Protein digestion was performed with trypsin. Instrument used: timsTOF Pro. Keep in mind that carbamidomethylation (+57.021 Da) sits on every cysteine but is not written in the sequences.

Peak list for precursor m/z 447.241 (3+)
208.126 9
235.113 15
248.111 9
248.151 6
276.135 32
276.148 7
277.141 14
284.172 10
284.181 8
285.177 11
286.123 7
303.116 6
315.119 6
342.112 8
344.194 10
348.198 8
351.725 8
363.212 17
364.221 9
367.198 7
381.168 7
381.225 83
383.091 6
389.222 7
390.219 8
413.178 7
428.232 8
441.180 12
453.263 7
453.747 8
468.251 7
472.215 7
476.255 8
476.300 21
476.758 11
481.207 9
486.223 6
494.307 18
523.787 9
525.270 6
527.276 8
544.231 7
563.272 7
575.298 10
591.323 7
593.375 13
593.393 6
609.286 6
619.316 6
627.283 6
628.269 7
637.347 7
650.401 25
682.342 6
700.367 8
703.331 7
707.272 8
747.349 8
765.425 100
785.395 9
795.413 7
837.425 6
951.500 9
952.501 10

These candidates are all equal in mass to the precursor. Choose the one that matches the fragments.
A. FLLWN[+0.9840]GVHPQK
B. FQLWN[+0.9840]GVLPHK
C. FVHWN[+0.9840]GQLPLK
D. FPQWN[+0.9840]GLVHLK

Candidate B.

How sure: near certain
Labelled peaks: b2 = 276.14; y2 = 284.17; y3-18 = 363.21; y3 = 381.23; b3 = 389.22; int. QLW = 428.23; y8^2 = 476.26; y4-18 = 476.30; y4 = 494.31; b4 = 575.30; y5 = 593.38; y6 = 650.40; b6 = 747.35; y7 = 765.43; y8 = 951.50; y8 iso1 = 952.50